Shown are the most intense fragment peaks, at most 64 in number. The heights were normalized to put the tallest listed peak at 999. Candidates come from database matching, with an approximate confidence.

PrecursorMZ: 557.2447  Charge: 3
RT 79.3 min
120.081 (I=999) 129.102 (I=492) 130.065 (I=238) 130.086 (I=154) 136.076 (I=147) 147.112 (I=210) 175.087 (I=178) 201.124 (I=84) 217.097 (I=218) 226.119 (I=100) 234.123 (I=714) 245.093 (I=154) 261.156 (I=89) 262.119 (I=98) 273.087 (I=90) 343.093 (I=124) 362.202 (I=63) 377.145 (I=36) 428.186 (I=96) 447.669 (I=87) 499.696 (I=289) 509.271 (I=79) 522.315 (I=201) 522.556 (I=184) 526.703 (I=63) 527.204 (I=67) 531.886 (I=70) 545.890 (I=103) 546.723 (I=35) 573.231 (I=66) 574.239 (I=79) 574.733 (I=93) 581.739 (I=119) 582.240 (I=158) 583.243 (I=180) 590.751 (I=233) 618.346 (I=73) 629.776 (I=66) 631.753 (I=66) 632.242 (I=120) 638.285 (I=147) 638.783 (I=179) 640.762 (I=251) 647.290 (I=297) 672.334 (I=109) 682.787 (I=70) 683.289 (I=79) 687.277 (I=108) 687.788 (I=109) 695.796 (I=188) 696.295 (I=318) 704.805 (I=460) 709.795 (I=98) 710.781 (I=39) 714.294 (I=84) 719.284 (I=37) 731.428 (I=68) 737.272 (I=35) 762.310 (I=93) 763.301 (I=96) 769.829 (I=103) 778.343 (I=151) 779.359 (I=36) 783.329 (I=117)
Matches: {"NFDIAANVDYFTNK plus a calcium ion in place of two protons (+37.947 Da), site not determined": "probable"}
Precursor neutral mass: 1668.712 Da
Annotation:
| m/z | ion |
|---|---|
| 120.081 | imm(F) |
| 129.102 | y1-H2O |
| 130.086 | y1-NH3 |
| 136.076 | imm(Y) |
| 147.112 | y1 |
| 234.123 | a2 |
| 245.093 | b2-NH3 |
| 261.156 | y2 |
| 262.119 | b2 |
| 362.202 | y3 |
| 377.145 | b3 |
| 509.271 | y4 |
| 546.723 | y9-NH3++ |
| 581.739 | y10-H2O++ |
| 582.240 | y10-NH3++ |
| 590.751 | y10++ |
| 638.285 | y11-H2O++ |
| 638.783 | y11-NH3++ |
| 647.290 | y11++ |
| 672.334 | y5 |
| 695.796 | y12-H2O++ |
| 696.295 | y12-NH3++ |
| 704.805 | y12++ |
| 769.829 | y13-NH3++ |
| 778.343 | y13++ |

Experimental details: The sample was taken from Nasonia vitripennis. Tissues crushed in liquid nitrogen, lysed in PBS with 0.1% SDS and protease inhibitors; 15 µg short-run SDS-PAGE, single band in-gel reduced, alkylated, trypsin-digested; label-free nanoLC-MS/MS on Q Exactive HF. The protease here was trypsin. Instrument = Q Exactive HF.